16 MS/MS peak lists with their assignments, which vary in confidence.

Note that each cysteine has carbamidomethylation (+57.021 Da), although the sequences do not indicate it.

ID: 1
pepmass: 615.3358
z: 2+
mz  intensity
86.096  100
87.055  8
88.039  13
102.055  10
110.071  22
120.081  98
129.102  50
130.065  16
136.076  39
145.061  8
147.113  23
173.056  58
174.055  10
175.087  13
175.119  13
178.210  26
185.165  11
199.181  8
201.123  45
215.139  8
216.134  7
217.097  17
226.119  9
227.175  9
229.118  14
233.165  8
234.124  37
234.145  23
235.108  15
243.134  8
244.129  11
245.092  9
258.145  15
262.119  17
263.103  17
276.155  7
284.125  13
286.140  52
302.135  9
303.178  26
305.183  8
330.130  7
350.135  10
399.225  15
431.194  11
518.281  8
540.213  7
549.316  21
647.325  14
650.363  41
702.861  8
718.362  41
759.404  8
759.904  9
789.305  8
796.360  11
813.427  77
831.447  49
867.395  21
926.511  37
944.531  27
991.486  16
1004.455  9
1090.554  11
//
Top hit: [+42.0106]-EIILAEELEK at M+1 [0.90]
Peak labels: imm. L/I (86.096), imm. E (102.055), y1-H2O (129.102), y1 (147.113), y2-H2O (258.145), y2 (276.155), internal-AEE (330.130), y4 (518.281), y5 (647.325), y6 (718.362), y7 (831.447), y8-H2O (926.511), y8 (944.531)

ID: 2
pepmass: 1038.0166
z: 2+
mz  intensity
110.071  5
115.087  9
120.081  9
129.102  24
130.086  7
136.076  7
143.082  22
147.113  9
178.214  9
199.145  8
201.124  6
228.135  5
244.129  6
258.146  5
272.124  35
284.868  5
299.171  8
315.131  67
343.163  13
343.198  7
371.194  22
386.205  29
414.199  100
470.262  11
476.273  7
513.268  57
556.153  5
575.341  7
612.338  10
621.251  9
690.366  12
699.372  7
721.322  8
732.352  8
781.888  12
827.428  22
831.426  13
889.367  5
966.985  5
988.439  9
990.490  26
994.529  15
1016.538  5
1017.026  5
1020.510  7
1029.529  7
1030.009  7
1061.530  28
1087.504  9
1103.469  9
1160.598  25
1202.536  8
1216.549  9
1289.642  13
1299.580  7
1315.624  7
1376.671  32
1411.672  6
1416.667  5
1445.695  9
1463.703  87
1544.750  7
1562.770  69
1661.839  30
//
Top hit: [+42.0106]-VGDVVVSSEVAYHDVDLTK at M+1 [0.90]
Peak labels: imm. H (110.071), y1-H2O (129.102), y1-NH3 (130.086), imm. Y (136.076), y1 (147.113), internal-VV (199.145), internal-GDV (272.124), internal-GDVV (371.194), y4 (476.273), y5 (575.341), y6 (690.366), y13++ (732.352), y14++ (781.888), y7 (827.428), y15++ (831.426), y18++ (966.985), y8 (990.490), y9 (1061.530), y10 (1160.598), y11 (1289.642), y12 (1376.671), y13-H2O (1445.695), y13 (1463.703), y14-H2O (1544.750), y14 (1562.770), y15 (1661.839)

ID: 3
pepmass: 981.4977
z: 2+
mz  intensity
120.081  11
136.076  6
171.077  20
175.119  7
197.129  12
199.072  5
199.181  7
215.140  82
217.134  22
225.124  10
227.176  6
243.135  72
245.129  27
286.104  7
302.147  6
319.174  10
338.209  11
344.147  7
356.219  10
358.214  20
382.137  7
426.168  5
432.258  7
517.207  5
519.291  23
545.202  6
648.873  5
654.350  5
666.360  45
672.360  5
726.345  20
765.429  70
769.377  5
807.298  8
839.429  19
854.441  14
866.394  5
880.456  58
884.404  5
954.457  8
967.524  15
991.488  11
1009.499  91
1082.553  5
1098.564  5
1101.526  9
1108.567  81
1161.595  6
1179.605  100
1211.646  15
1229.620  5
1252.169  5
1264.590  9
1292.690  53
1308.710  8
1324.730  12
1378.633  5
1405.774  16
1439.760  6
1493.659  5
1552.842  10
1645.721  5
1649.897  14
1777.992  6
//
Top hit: not identified

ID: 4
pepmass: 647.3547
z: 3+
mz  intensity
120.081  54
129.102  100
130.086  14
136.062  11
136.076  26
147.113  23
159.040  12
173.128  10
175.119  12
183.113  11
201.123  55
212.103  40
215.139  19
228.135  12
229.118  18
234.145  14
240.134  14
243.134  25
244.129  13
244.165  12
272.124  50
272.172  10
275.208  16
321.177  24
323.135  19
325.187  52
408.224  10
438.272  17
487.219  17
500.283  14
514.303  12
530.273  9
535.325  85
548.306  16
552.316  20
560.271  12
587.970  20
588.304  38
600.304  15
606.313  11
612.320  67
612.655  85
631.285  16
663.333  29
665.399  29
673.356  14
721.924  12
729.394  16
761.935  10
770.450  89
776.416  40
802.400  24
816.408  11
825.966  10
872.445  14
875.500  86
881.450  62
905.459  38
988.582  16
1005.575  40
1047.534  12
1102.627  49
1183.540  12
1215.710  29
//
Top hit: [+42.0106]-DIEPNLINIPKDPYKK at M+1 [0.99]
Peak labels: y1-H2O (129.102), y1-NH3 (130.086), imm. Y (136.076), y1 (147.113), a2 (243.134), y2 (275.208), internal-PNL (325.187), y3 (438.272), y4 (535.325), internal-PNLIN (552.316), internal-PNLINI (665.399), y12++ (721.924), internal-PKDPYK (729.394), y13-NH3++ (761.935), y13++ (770.450), y14-H2O++ (825.966), y7 (875.500), y8 (988.582), b9-NH3 (1047.534), y9 (1102.627), y10 (1215.710)

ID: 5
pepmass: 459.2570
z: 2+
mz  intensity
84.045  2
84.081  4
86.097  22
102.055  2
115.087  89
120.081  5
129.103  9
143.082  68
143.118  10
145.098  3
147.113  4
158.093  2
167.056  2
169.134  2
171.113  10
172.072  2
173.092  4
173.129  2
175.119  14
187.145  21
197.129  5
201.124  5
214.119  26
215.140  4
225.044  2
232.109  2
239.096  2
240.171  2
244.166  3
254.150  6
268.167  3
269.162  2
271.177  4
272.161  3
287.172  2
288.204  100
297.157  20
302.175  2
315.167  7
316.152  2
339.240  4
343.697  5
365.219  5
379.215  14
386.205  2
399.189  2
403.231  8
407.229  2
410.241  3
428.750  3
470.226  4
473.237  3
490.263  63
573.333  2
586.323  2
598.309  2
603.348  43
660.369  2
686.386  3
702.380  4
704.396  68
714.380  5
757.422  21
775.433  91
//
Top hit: [+42.0106]-VATISDLR at M+1 [0.90]
Peak labels: imm. L/I (86.097), internal-AT-CO (145.098), y1-NH3 (158.093), internal-AT (173.092), internal-IS-CO (173.129), y1 (175.119), internal-TI-CO (187.145), internal-TI-H2O (197.129), internal-IS (201.124), internal-TI (215.140), y2-NH3 (271.177), y2 (288.204), y5++ (302.175), internal-ISD (316.152), y6-H2O++ (343.697), y7-H2O++ (379.215), y3-NH3 (386.205), y3 (403.231), y4-NH3 (473.237), y4 (490.263), y5-NH3 (586.323), y5 (603.348), y6-H2O (686.386), y6 (704.396), y7-H2O (757.422), y7 (775.433)

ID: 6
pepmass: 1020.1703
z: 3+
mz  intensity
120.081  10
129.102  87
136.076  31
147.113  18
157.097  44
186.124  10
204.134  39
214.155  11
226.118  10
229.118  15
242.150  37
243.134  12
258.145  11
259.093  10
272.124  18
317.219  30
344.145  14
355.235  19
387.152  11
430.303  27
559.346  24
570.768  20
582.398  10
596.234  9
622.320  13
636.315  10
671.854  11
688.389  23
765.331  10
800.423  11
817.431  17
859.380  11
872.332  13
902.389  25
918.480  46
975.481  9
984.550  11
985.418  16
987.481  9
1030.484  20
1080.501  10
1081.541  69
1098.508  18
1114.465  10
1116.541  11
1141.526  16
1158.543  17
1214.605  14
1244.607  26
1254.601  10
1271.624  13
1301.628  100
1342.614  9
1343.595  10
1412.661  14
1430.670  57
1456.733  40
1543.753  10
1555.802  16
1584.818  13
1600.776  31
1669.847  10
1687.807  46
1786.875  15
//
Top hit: [+42.0106]-LDDGTN[+0.9840]KDKQIVSGLEGYYTEEELLGK at M+1 [0.90]
Peak labels: y1-H2O (129.102), imm. Y (136.076), y1 (147.113), y2-H2O (186.124), y2 (204.134), internal-QI-CO (214.155), internal-QI (242.150), a2 (243.134), internal-SGL (258.145), internal-EE (259.093), y3 (317.219), y4 (430.303), y5 (559.346), b10-H2O++ (570.768), b11++ (636.315), y6 (688.389), y7 (817.431), y8 (918.480), y9 (1081.541), y10 (1244.607), b11 (1271.624), y11 (1301.628), y12-H2O (1412.661), y12 (1430.670), y13 (1543.753), y14 (1600.776), y15 (1687.807), y16 (1786.875)

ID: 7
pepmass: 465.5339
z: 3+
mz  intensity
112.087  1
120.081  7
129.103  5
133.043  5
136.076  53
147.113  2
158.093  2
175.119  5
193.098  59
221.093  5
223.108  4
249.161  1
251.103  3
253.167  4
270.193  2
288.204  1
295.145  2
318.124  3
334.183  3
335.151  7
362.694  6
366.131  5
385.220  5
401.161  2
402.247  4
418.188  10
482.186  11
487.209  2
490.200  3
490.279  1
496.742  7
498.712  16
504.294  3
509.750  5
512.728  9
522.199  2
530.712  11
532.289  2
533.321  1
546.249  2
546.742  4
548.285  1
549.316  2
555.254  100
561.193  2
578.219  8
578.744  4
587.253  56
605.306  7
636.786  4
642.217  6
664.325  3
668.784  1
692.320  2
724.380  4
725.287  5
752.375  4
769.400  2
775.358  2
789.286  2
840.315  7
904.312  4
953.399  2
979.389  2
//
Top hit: GYLRDFCM[+15.9949]CR at M+1 [0.99]
Peak labels: imm. R-NH3 (112.087), imm. F (120.081), imm. C(cam) (133.043), imm. Y (136.076), y1-NH3 (158.093), y1 (175.119), a2 (193.098), b2 (221.093), internal-LR (270.193), y2-NH3 (318.124), y2 (335.151), internal-LRD (385.220), y3-CH4SO (418.188), y3 (482.186), b4 (490.279), y7-CH4SO++ (498.712), y7-NH3++ (522.199), y7++ (530.712), internal-LRDF (532.289), internal-YLRD (548.285), y8-CH4SO++ (555.254), y4-CH4SO (578.219), y8-NH3++ (578.744), y8++ (587.253), b5 (605.306), y9-CH4SO++ (636.786), y4 (642.217), y9++ (668.784), a6 (724.380), y5-CH4SO (725.287), b6 (752.375), y5 (789.286), y6-CH4SO (840.315), y6 (904.312)

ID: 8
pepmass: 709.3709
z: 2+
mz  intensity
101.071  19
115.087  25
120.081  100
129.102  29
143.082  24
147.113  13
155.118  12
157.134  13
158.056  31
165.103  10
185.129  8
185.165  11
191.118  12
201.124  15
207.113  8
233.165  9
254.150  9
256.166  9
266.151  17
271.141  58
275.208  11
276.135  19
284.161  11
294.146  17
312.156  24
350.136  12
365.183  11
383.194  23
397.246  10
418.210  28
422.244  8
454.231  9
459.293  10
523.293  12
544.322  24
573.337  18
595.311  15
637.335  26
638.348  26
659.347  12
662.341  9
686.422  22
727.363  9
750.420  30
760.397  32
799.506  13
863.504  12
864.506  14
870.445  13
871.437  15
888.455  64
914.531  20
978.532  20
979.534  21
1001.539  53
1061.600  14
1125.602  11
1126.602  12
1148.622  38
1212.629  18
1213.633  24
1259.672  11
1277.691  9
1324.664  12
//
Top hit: [+42.0106]-NLFIQTDAAINR [0.90]
Peak labels: imm. Q (101.071), imm. F (120.081), internal-AAI (256.166), y5 (544.322), y6 (659.347), y7 (760.397), y8-H2O (870.445), y8-NH3 (871.437), y8 (888.455), y9 (1001.539)

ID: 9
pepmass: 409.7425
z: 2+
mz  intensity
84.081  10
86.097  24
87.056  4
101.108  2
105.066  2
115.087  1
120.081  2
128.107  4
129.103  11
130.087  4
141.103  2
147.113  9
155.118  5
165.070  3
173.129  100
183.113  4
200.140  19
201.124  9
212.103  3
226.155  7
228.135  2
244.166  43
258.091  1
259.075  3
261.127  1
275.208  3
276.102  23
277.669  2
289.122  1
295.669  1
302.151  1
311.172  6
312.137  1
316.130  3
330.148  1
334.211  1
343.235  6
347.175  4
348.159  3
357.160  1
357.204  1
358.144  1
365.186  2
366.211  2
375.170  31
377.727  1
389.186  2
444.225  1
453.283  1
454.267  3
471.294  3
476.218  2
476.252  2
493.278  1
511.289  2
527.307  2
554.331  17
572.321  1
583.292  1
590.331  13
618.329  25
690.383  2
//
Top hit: KN[+0.9840]LAFPK [0.99]
Peak labels: imm. K-NH3 (84.081), imm. L/I (86.097), a1 (101.108), imm. F (120.081), y1-H2O (129.103), y1-NH3 (130.087), y1 (147.113), y2-H2O (226.155), y2 (244.166), b3 (357.204), y6 (690.383)

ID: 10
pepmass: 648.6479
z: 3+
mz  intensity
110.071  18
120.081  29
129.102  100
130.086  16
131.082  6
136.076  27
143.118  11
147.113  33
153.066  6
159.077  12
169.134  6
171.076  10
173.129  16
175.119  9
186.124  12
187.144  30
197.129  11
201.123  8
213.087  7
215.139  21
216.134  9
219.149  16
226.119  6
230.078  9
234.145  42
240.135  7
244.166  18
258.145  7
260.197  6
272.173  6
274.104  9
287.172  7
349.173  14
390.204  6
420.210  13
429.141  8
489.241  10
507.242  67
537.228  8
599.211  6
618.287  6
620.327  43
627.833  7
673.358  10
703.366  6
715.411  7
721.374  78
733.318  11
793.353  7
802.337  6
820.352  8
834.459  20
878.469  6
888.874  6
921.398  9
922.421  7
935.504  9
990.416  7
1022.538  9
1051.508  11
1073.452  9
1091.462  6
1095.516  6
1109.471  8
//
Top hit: TGKW[+15.9949]EDSTSTLTISADSK at M+1 [0.99]
Peak labels: y1-H2O (129.102), y1-NH3 (130.086), a2 (131.082), y1 (147.113), b2 (159.077), internal-IS-CO (173.129), internal-GK (186.124), internal-TL-CO (187.144), internal-TL-H2O (197.129), internal-IS (201.123), internal-TL (215.139), y2-H2O (216.134), y2 (234.145), internal-SAD (274.104), b3 (287.172), y3 (349.173), y4 (420.210), b4 (489.241), y5 (507.242), b5 (618.287), y6 (620.327), y7-H2O (703.366), y7 (721.374), b6 (733.318), b7-H2O (802.337), b7 (820.352), y8 (834.459), b8 (921.398), y9 (935.504), b9-H2O (990.416), y10 (1022.538), b10-H2O (1091.462), b10 (1109.471)

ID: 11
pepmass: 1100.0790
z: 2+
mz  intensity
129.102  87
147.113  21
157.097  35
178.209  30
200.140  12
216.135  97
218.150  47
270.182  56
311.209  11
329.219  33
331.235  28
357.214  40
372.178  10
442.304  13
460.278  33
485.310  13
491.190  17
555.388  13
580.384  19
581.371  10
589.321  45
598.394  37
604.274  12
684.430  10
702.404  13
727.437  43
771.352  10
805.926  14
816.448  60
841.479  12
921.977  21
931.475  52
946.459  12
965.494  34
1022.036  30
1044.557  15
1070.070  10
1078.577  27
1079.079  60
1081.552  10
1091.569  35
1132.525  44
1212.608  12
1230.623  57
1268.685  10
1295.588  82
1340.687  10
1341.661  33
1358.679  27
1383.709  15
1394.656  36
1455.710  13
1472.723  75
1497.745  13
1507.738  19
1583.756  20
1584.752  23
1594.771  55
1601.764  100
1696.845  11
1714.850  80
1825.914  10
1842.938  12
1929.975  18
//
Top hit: [+42.0106]-IISKIENQEGIDNIEEIAK at M+1 [0.99]
Peak labels: y1-H2O (129.102), y1 (147.113), y2-H2O (200.140), internal-SK (216.135), y2 (218.150), internal-ISK-H2O (311.209), internal-ISK (329.219), y3 (331.235), internal-IEE (372.178), internal-ISKI (442.304), y4 (460.278), y5 (589.321), y6 (702.404), y7 (816.448), y16++ (921.977), y8 (931.475), y17++ (965.494), y18++ (1022.036), y9 (1044.557), y11-H2O (1212.608), y11 (1230.623), y12-NH3 (1341.661), y12 (1358.679), y13-NH3 (1455.710), y13 (1472.723), y14-H2O (1583.756), y14-NH3 (1584.752), y14 (1601.764), y15-H2O (1696.845), y15 (1714.850), y16-NH3 (1825.914), y16 (1842.938), y17 (1929.975)

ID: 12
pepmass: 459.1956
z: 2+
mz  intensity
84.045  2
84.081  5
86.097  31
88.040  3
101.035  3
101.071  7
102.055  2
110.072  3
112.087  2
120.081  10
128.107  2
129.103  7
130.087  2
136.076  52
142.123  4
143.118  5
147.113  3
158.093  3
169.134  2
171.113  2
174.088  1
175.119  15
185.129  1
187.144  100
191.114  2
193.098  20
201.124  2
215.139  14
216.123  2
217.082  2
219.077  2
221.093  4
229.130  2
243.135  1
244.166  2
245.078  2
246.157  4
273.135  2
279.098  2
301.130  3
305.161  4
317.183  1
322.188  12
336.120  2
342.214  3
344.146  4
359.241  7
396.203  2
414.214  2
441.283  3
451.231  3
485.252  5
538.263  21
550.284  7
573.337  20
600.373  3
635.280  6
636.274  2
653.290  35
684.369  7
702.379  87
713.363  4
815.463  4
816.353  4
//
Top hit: [+42.0106]-GYDSEFR at M+2 [0.90]
Peak labels: imm. E-H2O (84.045), imm. D (88.040), imm. E (102.055), imm. R-NH3 (112.087), imm. F (120.081), imm. Y (136.076), y1-NH3 (158.093), y1 (175.119), y2-NH3 (305.161), y2 (322.188), y3 (451.231), y4 (538.263), y5-H2O (635.280), y5-H2O M+1 (636.274), y5 (653.290), y6 (816.353)

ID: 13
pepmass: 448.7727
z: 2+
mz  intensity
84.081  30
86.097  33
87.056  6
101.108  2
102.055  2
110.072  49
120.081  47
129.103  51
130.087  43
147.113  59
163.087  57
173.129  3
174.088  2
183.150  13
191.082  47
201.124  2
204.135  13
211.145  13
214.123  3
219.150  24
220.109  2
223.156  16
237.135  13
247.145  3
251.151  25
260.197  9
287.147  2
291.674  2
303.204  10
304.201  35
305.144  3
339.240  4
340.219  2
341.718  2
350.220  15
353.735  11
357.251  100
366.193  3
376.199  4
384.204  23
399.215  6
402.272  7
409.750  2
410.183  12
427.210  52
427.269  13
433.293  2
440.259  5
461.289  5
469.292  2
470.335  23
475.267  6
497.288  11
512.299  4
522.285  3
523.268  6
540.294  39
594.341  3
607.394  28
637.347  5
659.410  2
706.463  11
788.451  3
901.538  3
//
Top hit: [+42.0106]-FVHIPIK at M+1 [0.90]
Peak labels: imm. K-NH3 (84.081), imm. L/I (86.097), imm. K (101.108), imm. H (110.072), imm. F (120.081), y1-H2O (129.103), y1-NH3 (130.087), y1 (147.113), internal-IP-CO (183.150), internal-IP (211.145), internal-HI-CO (223.156), internal-VH (237.135), internal-HI (251.151), y2 (260.197), y5++ (304.201), y3-H2O (339.240), internal-VHI (350.220), y6++ (353.735), y3 (357.251), internal-HIPI (461.289), y4 (470.335), y5 (607.394), y6 (706.463)

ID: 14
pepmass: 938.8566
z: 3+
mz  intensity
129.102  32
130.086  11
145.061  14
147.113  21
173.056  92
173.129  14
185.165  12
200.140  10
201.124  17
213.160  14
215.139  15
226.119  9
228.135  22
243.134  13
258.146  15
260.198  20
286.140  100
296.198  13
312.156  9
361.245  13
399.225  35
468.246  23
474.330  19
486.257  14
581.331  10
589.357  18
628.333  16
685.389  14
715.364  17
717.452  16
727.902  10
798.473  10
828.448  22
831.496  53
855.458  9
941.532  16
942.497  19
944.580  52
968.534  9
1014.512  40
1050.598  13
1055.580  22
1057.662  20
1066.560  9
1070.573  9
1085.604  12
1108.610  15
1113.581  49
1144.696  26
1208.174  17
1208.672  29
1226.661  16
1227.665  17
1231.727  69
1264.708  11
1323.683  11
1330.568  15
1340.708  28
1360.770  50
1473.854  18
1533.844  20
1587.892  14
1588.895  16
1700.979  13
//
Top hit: [+42.0106]-EILSLDKGDVLNLESSLINKDLTLK at M+2 [0.90]; else [+42.0106]-EILSLDKGDVLN[+0.9840]LESSLINKDLTLK at M+1 [0.10]
The extra dalton could be deamidation or an isotope peak.
Peak labels for the leading candidate: y1-H2O (129.102), y1-NH3 (130.086), y1 (147.113), y2 (260.198), y3 (361.245), y4 (474.330), y5 (589.357), y6 (717.452), y7 (831.496), y8 (944.580), y19++ (1050.598), y9 (1057.662), y10 (1144.696), y22++ (1208.174), y22++ M+1 (1208.672), b22++ (1226.661), y11 (1231.727), y23++ (1264.708), y12 (1360.770), y13 (1473.854), y14 (1587.892), y14 M+1 (1588.895), y15 (1700.979)

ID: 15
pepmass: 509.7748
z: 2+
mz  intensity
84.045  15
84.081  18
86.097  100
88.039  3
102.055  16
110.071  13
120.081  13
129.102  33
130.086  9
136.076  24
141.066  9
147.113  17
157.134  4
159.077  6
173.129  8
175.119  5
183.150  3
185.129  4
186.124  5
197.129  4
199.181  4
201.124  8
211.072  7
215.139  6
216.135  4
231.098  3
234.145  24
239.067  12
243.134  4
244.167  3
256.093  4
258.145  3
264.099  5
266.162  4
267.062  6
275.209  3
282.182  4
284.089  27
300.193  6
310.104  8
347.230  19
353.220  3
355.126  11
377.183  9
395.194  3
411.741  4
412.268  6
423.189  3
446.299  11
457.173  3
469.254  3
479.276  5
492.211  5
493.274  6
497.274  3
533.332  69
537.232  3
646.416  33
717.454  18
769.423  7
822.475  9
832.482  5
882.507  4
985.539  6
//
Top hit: SALN[+0.9840]ADVISK [0.99]
Peak labels: imm. K-NH3 (84.081), imm. L/I (86.097), imm. D (88.039), y1-H2O (129.102), y1-NH3 (130.086), b2-H2O (141.066), y1 (147.113), b2 (159.077), y2-H2O (216.135), y2 (234.145), a3 (244.167), internal-VIS-H2O (282.182), internal-VIS (300.193), y3 (347.230), y4 (446.299)

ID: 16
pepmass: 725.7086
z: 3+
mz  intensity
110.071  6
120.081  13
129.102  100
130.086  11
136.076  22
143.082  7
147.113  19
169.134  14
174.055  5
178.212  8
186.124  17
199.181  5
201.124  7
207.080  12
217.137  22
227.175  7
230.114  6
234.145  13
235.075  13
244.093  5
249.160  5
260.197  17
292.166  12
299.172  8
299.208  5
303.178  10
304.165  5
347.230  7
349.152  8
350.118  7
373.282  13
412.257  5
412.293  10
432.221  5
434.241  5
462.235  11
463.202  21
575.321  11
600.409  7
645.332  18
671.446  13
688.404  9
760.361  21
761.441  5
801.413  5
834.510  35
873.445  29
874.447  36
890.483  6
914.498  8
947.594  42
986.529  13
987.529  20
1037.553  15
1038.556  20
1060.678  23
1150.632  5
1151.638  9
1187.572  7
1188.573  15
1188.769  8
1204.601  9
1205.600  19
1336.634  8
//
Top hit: M[+15.9949]SNEDTEYKILYANILLK at M+1 [0.90]
Peak labels: y1-H2O (129.102), y1-NH3 (130.086), imm. Y (136.076), y1 (147.113), a2 (207.080), b2 (235.075), y2 (260.197), internal-ANI (299.172), internal-YAN (349.152), y3 (373.282), internal-ANIL (412.257), internal-LYAN (462.235), y5 (600.409), y6 (671.446), y7 (834.510), y8 (947.594), y9 (1060.678), y10 (1188.769)

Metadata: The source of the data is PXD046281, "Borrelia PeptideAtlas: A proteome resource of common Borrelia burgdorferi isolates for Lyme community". The sample analysed here came from Borreliella burgdorferi.